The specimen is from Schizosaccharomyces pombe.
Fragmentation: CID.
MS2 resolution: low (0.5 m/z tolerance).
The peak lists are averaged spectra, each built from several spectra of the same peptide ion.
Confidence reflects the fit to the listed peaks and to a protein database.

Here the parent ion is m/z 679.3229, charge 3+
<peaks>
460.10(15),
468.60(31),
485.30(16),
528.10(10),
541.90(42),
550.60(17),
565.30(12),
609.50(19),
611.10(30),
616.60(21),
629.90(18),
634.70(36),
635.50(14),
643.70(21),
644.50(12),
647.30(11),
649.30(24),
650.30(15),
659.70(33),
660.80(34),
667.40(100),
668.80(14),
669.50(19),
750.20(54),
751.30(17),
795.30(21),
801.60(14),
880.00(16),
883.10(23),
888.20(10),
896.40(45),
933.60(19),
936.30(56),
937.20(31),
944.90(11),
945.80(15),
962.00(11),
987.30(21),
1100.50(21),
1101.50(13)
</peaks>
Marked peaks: 649.30 y5, 750.20 y6, 936.30 y7, 468.60 y7^2+, 801.60 y14^2+, 883.10 y15^2+, 933.60 y16^2+, 962.00 y17^2+, 987.30 b10, 1100.50 b11, 550.60 b11^2+, 643.70 b12^2+, 888.20 b16^2+, 945.80 b17^2+, 485.30 b10-H2O^2+, 541.90 b11-H2O^2+, 634.70 b12-H2O^2+, 751.30 y6 isotope, 937.20 y7 isotope, 1101.50 b11 isotope
Proposed peptides: {"LGTYEGHTGAIWTC(+57.02)DINK": "very strong"}
Modifications: carbamidomethylation on C14
Monoisotopic mass: 2034.9469 Da
Matched intensity: 51%
Bonds covered: 10 of 17
Residues the ladder does not order: E5-A10, C14-I16